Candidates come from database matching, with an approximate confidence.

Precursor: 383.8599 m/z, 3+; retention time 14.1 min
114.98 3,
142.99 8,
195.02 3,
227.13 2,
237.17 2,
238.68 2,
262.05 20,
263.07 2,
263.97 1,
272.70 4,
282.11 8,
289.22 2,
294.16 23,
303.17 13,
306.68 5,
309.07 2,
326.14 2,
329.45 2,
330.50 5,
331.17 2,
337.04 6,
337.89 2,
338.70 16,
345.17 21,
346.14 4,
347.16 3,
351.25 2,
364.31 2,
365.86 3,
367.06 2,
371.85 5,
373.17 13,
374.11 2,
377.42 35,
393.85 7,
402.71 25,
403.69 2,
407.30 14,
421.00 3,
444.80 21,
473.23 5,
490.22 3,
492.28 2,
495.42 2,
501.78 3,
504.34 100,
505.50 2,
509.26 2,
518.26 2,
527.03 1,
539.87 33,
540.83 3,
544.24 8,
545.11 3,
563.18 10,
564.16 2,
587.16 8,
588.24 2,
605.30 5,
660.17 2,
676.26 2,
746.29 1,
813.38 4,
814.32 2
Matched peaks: {"y2 +SR": 262.05, "y4 +LD": 490.22, "y5 +P": 587.16, "y5^2+": 294.16, "y7 +PE": 813.38, "y7^2+": 407.30, "y9^2+ +GH": 504.34, "y10^2+ +A": 539.87, "b2 +AA": 142.99, "b4 +GH": 337.04, "b6 +PE": 563.18, "b6^2+": 282.11, "b9^2+ +PLD": 444.80, "y4-NH3": 473.23, "a2": 114.98, "b6 isotope": 564.16, "y5 isotope": 588.24, "y7 isotope": 814.32}
Proposed sequence: AAGHPEPLDSR (0.99)
Modifications: none
Chemical formula: C48H76N16O17
Precursor error: +0.4 ppm
Explained intensity: 54%
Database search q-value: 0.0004
Neutral mass: 1148.558 Da
Residues the ladder does not order: G3-H4, P5-E6, L8-D9, S10-R11

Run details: Conditions of this sample: run type: standard; material: synthetic tryptic peptide pool. Acquired on Orbitrap Fusion ETD with CID. Fragment m/z values are accurate only to about 0.5. Material: synthetic peptides.